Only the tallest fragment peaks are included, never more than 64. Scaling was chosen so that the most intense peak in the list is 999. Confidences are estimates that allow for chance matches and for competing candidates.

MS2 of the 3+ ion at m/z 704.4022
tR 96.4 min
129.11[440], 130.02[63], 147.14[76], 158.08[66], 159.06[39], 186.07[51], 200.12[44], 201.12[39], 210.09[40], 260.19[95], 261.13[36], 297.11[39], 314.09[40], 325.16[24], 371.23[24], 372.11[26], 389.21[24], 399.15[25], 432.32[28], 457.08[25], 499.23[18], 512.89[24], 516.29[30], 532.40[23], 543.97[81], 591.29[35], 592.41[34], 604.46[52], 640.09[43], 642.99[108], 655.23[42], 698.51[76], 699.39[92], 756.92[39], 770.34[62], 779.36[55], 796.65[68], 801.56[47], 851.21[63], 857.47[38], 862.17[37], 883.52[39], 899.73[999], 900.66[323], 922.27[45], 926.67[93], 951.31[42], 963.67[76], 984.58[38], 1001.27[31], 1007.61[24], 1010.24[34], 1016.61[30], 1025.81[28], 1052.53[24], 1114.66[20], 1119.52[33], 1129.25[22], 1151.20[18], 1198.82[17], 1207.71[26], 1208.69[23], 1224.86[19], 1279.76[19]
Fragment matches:
- 147.14: y(1)
- 260.19: y(2)
- 389.21: y(3)
- 591.29: y(5)
- 801.56: y(14)(2+)
- 851.21: y(15)(2+)
- 899.73: y(16)(2+)
- 963.67: y(17)(2+)
- 642.99: y(17)(3+)
- 186.07: b(2)
- 314.09: b(3)
- 1207.71: b(11)
- 604.46: b(11)(2+)
- 796.65: b(15)(2+)
- 862.17: b(16)(2+)
- 926.67: b(17)(2+)
- 129.11: y(1)-18
- 371.23: y(3)-18
- 297.11: b(3)-17
- 1208.69: b(11) 13C
Putative peptide: NAKPVSILRDLIAEAMEIK
Certainty: near certain
Alternatives: none in contention
Error: +1.3 ppm | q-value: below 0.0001 | Observed mass: 2110.185 Da | Order not shown by the fragments: N1-A2, S6-L11, I12-E14

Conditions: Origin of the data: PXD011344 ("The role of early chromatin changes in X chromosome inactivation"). Species sampled: Mus musculus. Experimental condition: strain: TX1072 female embryonic stem cell line or derived clone; material: embryonic stem cell nuclear extract; extract: anti-FLAG immunoprecipitation, on-bead digest. The enzyme used for digestion was trypsin. Spectra were acquired by HCD fragmentation; the instrument was Orbitrap Fusion. The fragment scans are low resolution (about ±0.5 m/z).